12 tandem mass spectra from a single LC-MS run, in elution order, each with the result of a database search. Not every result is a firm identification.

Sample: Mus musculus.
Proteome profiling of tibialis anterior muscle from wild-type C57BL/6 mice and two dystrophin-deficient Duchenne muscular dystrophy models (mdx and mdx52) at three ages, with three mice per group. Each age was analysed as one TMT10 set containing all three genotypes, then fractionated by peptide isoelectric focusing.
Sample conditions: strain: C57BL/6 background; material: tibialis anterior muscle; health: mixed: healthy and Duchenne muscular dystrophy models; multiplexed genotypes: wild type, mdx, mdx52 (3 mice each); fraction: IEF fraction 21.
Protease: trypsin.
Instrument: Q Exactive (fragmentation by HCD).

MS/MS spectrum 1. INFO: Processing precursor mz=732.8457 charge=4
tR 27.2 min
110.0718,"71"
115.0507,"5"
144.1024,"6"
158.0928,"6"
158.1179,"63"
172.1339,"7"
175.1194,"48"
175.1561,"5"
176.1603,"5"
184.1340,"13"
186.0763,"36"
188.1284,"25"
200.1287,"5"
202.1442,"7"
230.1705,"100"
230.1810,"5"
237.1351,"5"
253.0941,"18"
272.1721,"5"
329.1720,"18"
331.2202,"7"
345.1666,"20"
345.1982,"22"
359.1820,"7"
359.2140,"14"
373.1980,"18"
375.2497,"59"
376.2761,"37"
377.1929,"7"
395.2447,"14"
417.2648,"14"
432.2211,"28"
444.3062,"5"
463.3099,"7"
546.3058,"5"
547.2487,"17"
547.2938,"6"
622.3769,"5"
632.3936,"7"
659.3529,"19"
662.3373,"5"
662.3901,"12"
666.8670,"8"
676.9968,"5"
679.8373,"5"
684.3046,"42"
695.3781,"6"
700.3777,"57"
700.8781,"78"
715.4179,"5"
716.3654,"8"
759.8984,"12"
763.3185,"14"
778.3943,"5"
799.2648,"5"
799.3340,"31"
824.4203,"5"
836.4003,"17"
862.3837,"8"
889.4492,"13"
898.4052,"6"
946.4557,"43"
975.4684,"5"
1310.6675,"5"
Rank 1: (tmt)-DEC(cam)EVLK(tmt)GEEEDHVDHDQER as its M+2 isotope, probability 0.99
Share of listed intensity explained: 41%
Stretches of unproven order: E2-E4, E11-D12, Q18-E19
Peaks accounted for: intact tag 230.1705; H immonium 110.0718; y1 175.1194; b12++ 946.4557; y5 684.3046; y6 799.3340; y3 432.2211; b1 345.1982; y4 547.2487; b4 763.3185; b9++ 759.8984; b5 862.3837; b7++ 666.8670; y1-NH3 158.0928; y7 898.4052; b8++ 695.3781; b10++ 824.4203; b6 975.4684; b13+++ 676.9968

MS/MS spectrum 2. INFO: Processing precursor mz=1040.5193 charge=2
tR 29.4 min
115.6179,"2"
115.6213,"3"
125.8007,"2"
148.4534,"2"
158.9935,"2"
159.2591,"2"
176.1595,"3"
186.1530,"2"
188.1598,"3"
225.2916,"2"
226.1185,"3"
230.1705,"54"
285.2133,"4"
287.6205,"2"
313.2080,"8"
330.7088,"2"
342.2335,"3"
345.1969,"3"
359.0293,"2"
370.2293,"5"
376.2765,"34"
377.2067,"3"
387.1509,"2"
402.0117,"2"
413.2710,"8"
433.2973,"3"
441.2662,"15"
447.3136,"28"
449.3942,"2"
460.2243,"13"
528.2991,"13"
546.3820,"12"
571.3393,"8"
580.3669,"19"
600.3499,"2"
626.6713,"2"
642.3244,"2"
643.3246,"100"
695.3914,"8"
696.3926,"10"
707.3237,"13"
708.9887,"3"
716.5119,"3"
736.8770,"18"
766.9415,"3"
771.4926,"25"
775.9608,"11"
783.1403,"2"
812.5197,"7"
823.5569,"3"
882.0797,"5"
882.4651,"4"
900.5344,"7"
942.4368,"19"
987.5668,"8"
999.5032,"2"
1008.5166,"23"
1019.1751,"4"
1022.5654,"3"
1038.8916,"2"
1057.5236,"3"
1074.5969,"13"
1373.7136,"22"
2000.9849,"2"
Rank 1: no peptide assigned

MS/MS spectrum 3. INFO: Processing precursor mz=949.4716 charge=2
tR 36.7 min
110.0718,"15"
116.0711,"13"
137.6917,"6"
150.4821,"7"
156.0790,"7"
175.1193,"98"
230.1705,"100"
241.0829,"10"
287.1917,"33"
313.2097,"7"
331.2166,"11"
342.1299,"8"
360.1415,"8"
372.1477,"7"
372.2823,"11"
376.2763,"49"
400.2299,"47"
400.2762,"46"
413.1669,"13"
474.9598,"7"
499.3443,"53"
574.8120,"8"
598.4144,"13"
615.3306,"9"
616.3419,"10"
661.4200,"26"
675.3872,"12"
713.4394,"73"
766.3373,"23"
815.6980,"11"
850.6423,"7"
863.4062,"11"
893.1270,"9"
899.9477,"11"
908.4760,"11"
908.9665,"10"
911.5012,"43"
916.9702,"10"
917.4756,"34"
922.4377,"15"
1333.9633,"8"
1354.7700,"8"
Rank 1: (tmt)-GLVVDM(ox)N(deam)GFEEERR as its M+1 isotope, probability 0.90
Share of listed intensity explained: 59%
Stretches of unproven order: M6-N7, G8-E12
Peaks accounted for: intact tag 230.1705; y1 175.1193; b5 713.4394; b3 499.3443; b2 400.2762; b7-CH4SO 911.5012; prec-CH4SO++ 13C 917.4756; b1 287.1917; y7 922.4377; b4 598.4144; a2 372.2823; y2 331.2166; prec-CH4SO++ 916.9702; y2-H2O 313.2097

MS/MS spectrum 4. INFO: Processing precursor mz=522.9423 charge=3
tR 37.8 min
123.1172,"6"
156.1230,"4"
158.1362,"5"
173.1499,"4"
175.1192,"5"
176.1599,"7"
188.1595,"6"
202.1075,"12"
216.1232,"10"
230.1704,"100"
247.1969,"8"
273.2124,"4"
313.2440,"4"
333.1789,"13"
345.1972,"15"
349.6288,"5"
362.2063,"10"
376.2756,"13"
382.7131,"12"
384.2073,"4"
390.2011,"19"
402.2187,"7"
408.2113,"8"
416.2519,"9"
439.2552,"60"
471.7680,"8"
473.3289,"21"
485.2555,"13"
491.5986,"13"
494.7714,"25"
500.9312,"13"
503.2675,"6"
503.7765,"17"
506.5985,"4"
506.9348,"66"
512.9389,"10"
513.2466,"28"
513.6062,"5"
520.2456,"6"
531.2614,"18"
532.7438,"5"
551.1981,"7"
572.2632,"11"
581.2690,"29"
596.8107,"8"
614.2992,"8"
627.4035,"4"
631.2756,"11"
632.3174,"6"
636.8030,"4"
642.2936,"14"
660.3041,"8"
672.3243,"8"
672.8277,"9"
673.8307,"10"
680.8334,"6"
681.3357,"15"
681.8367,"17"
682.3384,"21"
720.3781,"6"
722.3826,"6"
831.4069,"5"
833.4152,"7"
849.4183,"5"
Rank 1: unknown

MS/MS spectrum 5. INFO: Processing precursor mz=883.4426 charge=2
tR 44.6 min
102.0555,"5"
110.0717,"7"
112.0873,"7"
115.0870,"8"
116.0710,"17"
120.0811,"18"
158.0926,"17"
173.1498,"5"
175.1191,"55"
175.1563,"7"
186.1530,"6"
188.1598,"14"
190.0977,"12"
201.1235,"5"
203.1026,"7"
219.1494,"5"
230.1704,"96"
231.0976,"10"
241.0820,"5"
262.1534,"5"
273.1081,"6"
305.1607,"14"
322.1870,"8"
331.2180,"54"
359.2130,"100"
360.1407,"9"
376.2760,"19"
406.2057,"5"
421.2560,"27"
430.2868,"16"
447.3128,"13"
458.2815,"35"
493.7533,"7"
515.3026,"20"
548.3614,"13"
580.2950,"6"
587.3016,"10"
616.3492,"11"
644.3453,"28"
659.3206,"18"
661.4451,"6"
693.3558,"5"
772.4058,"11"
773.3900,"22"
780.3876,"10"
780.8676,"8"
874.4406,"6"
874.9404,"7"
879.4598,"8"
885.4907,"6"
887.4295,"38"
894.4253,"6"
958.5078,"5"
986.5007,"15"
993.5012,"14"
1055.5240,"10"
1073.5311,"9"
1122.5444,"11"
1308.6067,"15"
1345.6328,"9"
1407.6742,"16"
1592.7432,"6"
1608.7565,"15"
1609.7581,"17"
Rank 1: (tmt)-EVGEENVSE(me)EVFR, probability 0.45; (tmt)-EVGEENVSEE(me)VFR, probability 0.45
Peaks accounted for for the leading candidate: b1 359.2130; intact tag 230.1704; y1 175.1191; a1 331.2180; b6 887.4295; b2 458.2815; b4 644.3453; y3 421.2560; b5 773.3900; b3 515.3026; F immonium 120.0811; y1-NH3 158.0926; y12 1407.6742; a2 430.2868; y11 1308.6067; b7 986.5007; y8 993.5012; y2-NH3 305.1607; a4 616.3492; y9 1122.5444; SE(me) internal 231.0976; b8-H2O 1055.5240; y6 780.3876; SE(me)E internal 360.1407; b10 1345.6328; b8 1073.5311; y7 879.4598; y2 322.1870; prec-H2O++ 13C 874.9404; SE(me)-CO internal 203.1026; R-NH3 immonium 112.0873; E(me)E internal 273.1081; prec-H2O++ 874.4406; E immonium 102.0555; a7 958.5078; y5 693.3558

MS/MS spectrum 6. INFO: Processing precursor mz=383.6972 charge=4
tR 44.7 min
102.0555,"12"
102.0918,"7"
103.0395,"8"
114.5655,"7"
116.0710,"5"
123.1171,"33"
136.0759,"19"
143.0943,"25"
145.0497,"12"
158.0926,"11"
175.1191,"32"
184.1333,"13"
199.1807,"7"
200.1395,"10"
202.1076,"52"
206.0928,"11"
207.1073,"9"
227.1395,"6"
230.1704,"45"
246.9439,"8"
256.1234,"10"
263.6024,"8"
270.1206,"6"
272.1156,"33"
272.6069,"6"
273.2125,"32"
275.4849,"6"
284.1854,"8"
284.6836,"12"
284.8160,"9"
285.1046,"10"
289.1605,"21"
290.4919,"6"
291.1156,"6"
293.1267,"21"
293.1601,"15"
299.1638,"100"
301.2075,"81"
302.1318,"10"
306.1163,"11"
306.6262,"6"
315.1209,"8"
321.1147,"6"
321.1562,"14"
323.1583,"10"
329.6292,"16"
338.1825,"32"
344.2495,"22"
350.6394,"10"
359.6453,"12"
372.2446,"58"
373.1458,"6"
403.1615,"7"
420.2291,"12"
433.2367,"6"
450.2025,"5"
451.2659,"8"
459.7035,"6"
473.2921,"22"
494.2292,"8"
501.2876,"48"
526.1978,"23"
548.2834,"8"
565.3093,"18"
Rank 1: (tmt)-AAEILSDNIYR and a calcium ion in place of two protons (+37.947 Da), position not fixed by the fragments, probability 0.90
Peaks accounted for: b1 301.2075; b2 372.2446; b3 501.2876; intact tag 230.1704; y1 175.1191; a1 273.2125; y2 338.1825; a3 473.2921; a2 344.2495; Y immonium 136.0759; y4 565.3093; y2-NH3 321.1562; E immonium 102.0555; y5++ 359.6453; y1-NH3 158.0926; y5-H2O++ 350.6394; y3 451.2659; y4-NH3 548.2834; y6++ 403.1615; y7++ 459.7035

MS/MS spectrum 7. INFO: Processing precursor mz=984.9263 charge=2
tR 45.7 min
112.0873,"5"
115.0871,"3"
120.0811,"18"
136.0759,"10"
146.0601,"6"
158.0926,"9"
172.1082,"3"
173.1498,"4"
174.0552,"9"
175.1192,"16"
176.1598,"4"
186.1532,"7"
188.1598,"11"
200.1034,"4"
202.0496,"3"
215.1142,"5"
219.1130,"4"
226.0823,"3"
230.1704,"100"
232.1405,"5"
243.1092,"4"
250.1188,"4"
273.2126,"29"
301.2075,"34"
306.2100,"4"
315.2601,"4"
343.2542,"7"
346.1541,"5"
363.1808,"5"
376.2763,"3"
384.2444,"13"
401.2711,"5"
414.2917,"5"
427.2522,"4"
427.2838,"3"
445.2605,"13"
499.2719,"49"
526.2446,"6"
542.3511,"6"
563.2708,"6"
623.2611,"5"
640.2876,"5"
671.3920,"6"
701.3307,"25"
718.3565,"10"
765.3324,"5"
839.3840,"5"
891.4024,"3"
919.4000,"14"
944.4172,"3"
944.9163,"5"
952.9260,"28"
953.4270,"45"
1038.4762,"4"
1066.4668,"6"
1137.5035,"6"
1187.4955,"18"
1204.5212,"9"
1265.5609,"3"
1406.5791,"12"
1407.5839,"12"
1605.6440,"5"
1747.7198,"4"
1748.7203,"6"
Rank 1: (tmt)-AM(ox)DSDW(diox)FAQNYMGR, probability 0.90
Share of listed intensity explained: 75%
Stretches of unproven order: M2-D3, S4-D5, W6-F7, A8-Q9
Peaks accounted for: intact tag 230.1704; b3-CH4SO 499.2719; prec-CH4SO++ 13C 953.4270; b1 301.2075; a1 273.2126; prec-CH4SO++ 952.9260; b5-CH4SO 701.3307; F immonium 120.0811; y9-NH3 1187.4955; y1 175.1192; b6-CH4SO 919.4000; b2-CH4SO 384.2444; y11 13C 1407.5839; y11 1406.5791; Y immonium 136.0759; y1-NH3 158.0926; y9 1204.5212; b8-CH4SO 1137.5035; y4 526.2446; b7-CH4SO 1066.4668; b3 563.2708; y2 232.1405; b5 765.3324; y5 640.2876; y2-NH3 215.1142; y3 363.1808; R-NH3 immonium 112.0873; y7 839.3840; y5-NH3 623.2611; y3-NH3 346.1541; b9-CH4SO 1265.5609

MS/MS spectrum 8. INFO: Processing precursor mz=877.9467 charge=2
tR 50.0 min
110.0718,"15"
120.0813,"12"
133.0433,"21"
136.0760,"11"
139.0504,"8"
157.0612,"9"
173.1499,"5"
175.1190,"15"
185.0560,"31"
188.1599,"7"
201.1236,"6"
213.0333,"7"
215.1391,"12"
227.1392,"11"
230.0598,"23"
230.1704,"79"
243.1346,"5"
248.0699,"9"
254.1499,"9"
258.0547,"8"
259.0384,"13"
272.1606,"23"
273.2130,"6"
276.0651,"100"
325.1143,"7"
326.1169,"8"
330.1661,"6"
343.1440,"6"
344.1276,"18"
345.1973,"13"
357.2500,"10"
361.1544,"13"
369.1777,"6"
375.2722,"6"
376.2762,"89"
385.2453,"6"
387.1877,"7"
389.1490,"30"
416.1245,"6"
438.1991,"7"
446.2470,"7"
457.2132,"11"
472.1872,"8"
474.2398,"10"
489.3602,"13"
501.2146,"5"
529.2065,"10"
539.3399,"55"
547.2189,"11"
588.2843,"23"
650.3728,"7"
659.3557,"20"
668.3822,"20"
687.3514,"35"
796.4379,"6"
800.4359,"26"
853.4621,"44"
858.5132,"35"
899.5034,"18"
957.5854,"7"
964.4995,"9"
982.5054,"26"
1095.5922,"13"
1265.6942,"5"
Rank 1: C(cam)DITGLIEGQEYK(tmt), probability 0.99
Share of listed intensity explained: 58%
Stretches of unproven order: C1-D2
Peaks accounted for: b2 276.0651; y1 376.2762; intact tag 230.1704; y2 539.3399; y5 853.4621; b3 389.1490; y6 982.5054; ITG internal 272.1606; a1 133.0433; y3 668.3822; y7 1095.5922; a3 361.1544; IT internal 215.1391; Y immonium 136.0760; b5 547.2189; b5-H2O 529.2065; y6-H2O 964.4995; a2 248.0699; ITG-H2O internal 254.1499; b2-H2O 258.0547; b4-H2O 472.1872; DITG internal 387.1877; y3-H2O 650.3728; ITGL internal 385.2453; y4 796.4379; DIT internal 330.1661; IE internal 243.1346; y9 1265.6942

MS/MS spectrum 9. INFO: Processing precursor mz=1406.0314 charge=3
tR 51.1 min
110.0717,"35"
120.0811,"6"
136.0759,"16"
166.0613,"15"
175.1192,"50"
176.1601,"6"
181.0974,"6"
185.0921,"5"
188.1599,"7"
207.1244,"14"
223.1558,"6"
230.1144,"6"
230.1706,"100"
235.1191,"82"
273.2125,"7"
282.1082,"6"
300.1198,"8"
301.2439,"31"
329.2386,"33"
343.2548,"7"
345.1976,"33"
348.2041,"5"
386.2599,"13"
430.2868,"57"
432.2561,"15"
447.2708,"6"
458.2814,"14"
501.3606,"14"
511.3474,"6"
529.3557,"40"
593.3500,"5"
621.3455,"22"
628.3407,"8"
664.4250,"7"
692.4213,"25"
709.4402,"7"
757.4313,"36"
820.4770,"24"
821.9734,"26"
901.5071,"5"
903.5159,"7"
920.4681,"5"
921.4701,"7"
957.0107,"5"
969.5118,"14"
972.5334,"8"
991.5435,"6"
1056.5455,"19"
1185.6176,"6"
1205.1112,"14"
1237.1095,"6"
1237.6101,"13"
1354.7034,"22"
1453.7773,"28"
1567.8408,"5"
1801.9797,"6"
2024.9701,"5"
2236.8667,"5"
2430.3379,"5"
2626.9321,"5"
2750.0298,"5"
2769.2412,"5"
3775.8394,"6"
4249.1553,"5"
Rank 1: (tmt)-VTVYQM(ox)SLPSDSTGMEDPTQPHIVGIQSPDQQAALAR as its M+3 isotope, probability 0.65; (tmt)-VTVYQMSLPSDSTGM(ox)EDPTQPHIVGIQSPDQQAALAR as its M+3 isotope, probability 0.10; (tmt)-VTVYQM(ox)SLPSDSTGMEDPTQ(deam)PHIVGIQSPDQQAALAR as its M+2 isotope, probability 0.05
Peaks accounted for for the leading candidate: intact tag 230.1706; PH internal 235.1191; b2 430.2868; y1 175.1192; b3 529.3557; y7 757.4313; H immonium 110.0717; b1 329.2386; a1 301.2439; y14 1453.7773; b4 692.4213; b5 820.4770; y13 1354.7034; y10 1056.5455; Y immonium 136.0759; a3 501.3606; y9 969.5118; PH-CO internal 207.1244; PSD internal 300.1198; b6-CH4SO 903.5159; a4 664.4250; PHIV internal 447.2708; TQ internal 230.1144; PSD-H2O internal 282.1082; b3-H2O 511.3474; PHI internal 348.2041; PS internal 185.0921

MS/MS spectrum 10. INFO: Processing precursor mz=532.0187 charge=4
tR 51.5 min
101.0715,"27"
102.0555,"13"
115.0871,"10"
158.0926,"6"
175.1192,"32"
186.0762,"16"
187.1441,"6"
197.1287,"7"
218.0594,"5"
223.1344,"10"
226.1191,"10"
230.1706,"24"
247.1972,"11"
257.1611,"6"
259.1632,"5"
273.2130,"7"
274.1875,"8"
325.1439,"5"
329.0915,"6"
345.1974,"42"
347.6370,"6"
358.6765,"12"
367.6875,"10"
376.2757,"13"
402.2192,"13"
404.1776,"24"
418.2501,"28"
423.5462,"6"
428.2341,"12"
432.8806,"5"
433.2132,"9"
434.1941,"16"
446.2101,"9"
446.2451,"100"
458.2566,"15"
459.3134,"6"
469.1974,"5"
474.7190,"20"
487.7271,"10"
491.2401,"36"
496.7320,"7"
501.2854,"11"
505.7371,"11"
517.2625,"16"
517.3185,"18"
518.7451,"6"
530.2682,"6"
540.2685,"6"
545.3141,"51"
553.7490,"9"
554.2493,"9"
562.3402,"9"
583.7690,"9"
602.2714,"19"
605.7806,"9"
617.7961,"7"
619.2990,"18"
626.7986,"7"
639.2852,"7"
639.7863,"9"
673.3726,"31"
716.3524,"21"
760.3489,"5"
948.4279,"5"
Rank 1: (tmt)-DTVQLETLELPQGC(cam)VR + a calcium ion in place of two protons (+37.947 Da) (site open), probability 0.90
Peaks accounted for: b2 446.2451; b3 545.3141; b1 345.1974; y4 491.2401; y1 175.1192; b4 673.3726; a2 418.2501; Q immonium 101.0715; intact tag 230.1706; y6 716.3524; y5-NH3 602.2714; a3 517.3185; y5 619.2990; E immonium 102.0555; b2-H2O 428.2341; y6++ 358.6765; PQ internal 226.1191; y10++ 605.7806; y2 274.1875; y1-NH3 158.0926; y2-NH3 257.1611; GC(cam) internal 218.0594

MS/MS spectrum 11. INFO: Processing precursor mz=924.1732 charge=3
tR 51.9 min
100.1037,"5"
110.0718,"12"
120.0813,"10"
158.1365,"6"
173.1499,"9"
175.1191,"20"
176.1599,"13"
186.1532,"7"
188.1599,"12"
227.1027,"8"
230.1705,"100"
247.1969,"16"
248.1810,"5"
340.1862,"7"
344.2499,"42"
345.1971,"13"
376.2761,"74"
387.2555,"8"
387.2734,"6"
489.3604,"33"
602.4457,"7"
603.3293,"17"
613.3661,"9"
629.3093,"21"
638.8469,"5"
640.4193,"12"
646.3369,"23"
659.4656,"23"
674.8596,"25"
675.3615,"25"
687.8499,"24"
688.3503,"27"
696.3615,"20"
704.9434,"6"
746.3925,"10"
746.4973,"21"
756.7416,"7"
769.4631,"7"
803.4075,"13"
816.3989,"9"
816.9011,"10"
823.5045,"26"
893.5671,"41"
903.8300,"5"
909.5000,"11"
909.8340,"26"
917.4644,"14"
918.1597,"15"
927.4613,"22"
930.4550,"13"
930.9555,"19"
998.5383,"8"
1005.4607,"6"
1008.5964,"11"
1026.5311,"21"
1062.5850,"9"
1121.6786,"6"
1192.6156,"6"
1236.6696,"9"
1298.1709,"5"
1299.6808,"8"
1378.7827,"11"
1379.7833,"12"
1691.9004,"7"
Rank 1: (tmt)-RSGDGK(tmt)SEDAGELDFSGLLK(tmt) as its M+2 isotope, probability 0.99
Share of listed intensity explained: 36%
Stretches of unproven order: R1-D4, G5-D9, A10-E12
Peaks accounted for: intact tag 230.1705; y1 376.2761; y6 893.5671; y2 489.3604; y4 659.4656; y5 746.4973; y13-NH3++ 803.4075; y11 13C 1379.7833; y7 1008.5964; y11 1378.7827; F immonium 120.0813; y16++ 1062.5850; y3 602.4457; y8 1121.6786

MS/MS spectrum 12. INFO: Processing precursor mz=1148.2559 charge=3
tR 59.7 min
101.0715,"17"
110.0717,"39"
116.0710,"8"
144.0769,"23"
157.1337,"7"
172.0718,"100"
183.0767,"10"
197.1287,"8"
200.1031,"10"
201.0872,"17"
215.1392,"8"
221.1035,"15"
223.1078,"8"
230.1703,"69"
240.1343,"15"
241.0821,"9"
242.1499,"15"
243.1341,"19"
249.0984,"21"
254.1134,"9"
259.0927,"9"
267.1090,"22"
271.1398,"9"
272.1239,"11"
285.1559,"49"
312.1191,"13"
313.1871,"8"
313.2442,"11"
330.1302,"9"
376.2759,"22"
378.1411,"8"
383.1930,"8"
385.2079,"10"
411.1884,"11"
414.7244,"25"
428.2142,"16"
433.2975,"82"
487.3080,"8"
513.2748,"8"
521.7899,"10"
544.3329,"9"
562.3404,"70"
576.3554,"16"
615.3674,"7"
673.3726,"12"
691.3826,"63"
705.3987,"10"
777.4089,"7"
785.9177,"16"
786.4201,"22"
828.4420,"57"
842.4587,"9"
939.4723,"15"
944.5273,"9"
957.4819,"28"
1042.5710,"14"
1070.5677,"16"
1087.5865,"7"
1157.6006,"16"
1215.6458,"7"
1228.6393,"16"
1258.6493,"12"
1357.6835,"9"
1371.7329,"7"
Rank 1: (tmt)-NISFAC(cam)NPGFFLNGTSSSK(tmt)C(cam)TEEGK(tmt) as its M+3 isotope, probability 0.65; (tmt)-NISFAC(cam)NPGFFLN(deam)GTSSSK(tmt)C(cam)TEEGK(tmt) as its M+2 isotope, probability 0.05
Peaks accounted for for the leading candidate: y2 433.2975; y3 562.3404; intact tag 230.1703; y4 691.3826; LNG internal 285.1559; y10++ 13C 786.4201; y1 376.2759; y10++ 785.9177; y4-H2O 673.3726; b3 544.3329